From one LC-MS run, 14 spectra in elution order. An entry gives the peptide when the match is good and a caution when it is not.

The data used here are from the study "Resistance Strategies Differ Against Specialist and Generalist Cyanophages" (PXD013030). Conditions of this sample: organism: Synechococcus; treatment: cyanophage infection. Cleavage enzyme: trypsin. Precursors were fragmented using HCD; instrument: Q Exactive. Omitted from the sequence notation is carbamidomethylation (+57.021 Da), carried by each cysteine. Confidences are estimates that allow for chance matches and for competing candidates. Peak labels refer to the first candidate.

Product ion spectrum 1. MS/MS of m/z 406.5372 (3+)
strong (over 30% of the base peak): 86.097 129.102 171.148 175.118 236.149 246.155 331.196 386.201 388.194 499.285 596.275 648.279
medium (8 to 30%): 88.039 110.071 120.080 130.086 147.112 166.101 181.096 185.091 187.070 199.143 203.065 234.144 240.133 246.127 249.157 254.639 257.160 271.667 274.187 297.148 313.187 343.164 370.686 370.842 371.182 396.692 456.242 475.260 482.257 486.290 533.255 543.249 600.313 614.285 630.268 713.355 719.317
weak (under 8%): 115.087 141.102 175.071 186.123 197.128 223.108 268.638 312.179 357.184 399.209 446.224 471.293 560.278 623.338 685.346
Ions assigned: none
Assignment: unknown
Neutral mass: 1216.590 Da

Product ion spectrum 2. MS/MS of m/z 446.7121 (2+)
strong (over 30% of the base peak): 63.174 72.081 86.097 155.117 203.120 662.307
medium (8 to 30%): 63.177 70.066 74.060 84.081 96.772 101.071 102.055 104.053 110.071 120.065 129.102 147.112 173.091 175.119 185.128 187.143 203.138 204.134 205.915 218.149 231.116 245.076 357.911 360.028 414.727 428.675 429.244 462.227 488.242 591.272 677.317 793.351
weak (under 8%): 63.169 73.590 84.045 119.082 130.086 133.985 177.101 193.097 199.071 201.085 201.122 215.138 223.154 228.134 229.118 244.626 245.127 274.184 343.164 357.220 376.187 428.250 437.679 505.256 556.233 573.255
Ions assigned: 72.08 -> Imm-V, 74.06 -> Imm-T, 84.05 -> Imm-E-H2O, 102.06 -> Imm-E, 104.05 -> Imm-M, 175.12 -> y(1), 203.12 -> a(2), 231.12 -> b(2), 462.23 -> y(4), 573.26 -> y(5)-H2O, 591.27 -> y(5), 662.31 -> y(6), 793.35 -> y(7)
Assignment: VMAEATDR
Posterior probability: 0.85
Other candidates: other [0.15]
Molecular formula: C35H61N11O14S
Matched intensity: 43%
Cleavages seen: 5 of 7
Neutral mass: 891.410 Da

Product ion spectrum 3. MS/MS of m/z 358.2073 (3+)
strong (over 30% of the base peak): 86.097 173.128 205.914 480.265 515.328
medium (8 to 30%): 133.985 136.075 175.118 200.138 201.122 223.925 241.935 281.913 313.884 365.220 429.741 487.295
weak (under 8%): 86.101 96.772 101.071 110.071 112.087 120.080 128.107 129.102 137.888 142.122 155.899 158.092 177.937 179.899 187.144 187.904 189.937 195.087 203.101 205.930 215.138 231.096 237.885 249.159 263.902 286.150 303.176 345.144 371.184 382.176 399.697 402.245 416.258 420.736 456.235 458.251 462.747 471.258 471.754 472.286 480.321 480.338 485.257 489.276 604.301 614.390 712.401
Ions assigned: 86.10 -> Imm-L/I, 112.09 -> Imm-R-NH3, 158.09 -> y(1)-NH3, 175.12 -> y(1), 187.14 -> a(2), 215.14 -> b(2), 365.22 -> y(6)++, 420.74 -> y(7)-H2O++, 429.74 -> y(7)++, 471.26 -> y(8)-H2O++, 471.75 -> y(8)-NH3++, 472.29 -> y(4), 480.27 -> y(8)++, 712.40 -> y(6)-NH3
Assignment: ITETRPLSR
Posterior probability: 0.85
Other candidates: other [0.15]
Molecular formula: C45H81N15O15
Matched intensity: 37%
Cleavages seen: 5 of 8
Neutral mass: 1071.600 Da

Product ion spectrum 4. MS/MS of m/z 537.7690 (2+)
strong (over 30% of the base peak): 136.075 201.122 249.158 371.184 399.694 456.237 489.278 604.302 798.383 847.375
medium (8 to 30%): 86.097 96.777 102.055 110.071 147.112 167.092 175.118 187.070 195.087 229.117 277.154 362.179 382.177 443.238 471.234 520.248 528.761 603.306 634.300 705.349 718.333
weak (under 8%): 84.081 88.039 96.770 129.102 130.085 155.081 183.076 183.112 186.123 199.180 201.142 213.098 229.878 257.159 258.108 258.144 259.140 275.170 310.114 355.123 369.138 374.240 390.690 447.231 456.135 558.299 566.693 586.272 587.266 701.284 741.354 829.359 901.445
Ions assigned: none
Assignment: no peptide assigned
Neutral mass: 1073.523 Da

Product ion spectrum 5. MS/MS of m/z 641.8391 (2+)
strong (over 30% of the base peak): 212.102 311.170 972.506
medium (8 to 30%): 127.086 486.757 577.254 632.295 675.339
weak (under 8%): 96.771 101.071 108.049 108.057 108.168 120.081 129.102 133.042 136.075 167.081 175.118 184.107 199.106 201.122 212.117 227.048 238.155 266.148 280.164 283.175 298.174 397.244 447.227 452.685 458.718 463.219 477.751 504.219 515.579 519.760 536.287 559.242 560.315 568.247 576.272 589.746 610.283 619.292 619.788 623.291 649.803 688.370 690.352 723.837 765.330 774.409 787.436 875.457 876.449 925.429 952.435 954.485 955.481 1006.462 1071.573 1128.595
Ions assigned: none
Assignment: not identified
Neutral mass: 1281.664 Da

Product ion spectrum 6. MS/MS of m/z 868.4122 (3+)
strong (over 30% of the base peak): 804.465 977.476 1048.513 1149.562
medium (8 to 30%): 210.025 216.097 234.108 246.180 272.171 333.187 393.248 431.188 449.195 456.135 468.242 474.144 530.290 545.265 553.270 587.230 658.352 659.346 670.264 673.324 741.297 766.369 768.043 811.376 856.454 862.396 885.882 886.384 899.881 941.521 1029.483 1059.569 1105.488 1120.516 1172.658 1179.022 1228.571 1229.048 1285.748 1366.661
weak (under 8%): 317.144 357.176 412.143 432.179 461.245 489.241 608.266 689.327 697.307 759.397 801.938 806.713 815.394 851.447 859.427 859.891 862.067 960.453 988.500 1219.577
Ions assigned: none
Assignment: no peptide assigned
Neutral mass: 2602.215 Da

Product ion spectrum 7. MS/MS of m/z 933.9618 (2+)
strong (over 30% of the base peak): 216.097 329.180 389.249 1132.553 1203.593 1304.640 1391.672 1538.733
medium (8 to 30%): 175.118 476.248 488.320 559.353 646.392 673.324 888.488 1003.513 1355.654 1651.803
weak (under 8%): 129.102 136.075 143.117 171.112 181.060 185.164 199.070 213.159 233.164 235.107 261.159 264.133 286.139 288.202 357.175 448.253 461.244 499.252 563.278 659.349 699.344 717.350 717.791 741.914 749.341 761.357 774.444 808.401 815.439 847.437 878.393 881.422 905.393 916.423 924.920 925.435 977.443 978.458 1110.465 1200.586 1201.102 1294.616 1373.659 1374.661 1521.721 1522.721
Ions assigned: none
Assignment: no peptide assigned
Neutral mass: 1865.909 Da

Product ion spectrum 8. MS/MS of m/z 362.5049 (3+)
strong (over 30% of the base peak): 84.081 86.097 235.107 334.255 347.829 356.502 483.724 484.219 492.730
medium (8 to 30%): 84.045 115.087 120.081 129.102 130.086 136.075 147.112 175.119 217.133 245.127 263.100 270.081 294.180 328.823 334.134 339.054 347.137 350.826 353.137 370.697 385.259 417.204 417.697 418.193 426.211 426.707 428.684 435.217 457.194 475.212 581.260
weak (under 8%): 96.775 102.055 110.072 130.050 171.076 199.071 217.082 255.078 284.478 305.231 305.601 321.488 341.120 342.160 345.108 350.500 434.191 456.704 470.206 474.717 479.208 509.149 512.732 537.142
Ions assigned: none
Assignment: unidentified
Neutral mass: 1084.493 Da

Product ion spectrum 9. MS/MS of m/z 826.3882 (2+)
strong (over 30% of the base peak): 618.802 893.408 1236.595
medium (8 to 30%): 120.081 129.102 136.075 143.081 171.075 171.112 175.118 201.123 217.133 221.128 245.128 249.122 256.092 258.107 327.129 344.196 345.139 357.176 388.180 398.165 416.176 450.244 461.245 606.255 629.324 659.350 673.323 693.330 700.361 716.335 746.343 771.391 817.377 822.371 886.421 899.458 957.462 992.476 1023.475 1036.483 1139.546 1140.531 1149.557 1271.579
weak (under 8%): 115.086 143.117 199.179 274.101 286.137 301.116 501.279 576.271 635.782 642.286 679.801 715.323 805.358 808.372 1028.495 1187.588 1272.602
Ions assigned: none
Assignment: no confident match
Neutral mass: 1650.762 Da

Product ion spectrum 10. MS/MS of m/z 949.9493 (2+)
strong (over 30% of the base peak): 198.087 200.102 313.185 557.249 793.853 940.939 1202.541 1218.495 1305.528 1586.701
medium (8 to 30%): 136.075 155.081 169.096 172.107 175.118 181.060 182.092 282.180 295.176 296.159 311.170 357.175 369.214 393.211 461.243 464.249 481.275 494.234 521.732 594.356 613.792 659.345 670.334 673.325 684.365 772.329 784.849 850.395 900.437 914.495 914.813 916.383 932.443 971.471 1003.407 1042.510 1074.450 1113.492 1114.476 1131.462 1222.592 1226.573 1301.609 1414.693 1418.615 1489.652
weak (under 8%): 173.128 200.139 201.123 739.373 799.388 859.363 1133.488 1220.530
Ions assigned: none
Assignment: no confident match
Neutral mass: 1897.884 Da

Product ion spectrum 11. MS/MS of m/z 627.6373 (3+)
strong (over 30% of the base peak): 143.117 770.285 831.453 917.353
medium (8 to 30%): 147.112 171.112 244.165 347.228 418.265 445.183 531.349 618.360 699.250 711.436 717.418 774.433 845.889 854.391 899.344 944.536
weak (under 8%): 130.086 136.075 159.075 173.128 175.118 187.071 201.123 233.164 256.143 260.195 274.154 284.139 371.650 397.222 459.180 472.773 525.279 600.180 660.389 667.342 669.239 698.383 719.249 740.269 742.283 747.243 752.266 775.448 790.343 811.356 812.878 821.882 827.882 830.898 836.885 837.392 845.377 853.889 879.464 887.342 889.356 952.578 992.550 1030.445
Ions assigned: none
Assignment: no peptide assigned
Neutral mass: 1879.890 Da

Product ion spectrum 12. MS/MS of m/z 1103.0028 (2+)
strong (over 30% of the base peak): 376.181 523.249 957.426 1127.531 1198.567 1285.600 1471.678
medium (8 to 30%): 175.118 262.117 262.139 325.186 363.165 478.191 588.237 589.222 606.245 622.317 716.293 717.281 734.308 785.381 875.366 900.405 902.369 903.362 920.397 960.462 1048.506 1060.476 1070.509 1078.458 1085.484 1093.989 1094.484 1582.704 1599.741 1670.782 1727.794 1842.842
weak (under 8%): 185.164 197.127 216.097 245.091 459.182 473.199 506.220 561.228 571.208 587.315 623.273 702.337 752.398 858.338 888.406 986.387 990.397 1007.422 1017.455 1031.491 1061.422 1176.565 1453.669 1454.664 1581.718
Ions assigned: none
Assignment: no reliable match
Neutral mass: 2203.991 Da

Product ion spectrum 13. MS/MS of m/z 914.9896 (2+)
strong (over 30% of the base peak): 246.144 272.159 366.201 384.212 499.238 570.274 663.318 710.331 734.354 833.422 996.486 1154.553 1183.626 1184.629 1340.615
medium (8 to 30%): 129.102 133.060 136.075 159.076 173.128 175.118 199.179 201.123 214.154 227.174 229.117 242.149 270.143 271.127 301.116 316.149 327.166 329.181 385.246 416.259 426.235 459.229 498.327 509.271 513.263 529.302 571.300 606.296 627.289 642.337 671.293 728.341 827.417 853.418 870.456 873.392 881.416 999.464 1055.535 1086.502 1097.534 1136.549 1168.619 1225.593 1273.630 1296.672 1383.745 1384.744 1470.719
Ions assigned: none
Assignment: unassigned
Neutral mass: 1827.965 Da

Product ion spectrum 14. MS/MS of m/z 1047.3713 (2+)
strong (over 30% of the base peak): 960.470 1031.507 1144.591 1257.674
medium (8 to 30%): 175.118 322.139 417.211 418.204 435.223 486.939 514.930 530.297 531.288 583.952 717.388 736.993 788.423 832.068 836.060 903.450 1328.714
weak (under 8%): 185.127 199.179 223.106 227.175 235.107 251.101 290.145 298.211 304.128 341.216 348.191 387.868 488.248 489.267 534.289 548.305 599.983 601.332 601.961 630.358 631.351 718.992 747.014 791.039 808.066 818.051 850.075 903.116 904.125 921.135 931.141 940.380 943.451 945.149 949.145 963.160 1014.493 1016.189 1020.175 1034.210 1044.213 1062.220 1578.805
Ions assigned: none
Assignment: unknown
Neutral mass: 2092.728 Da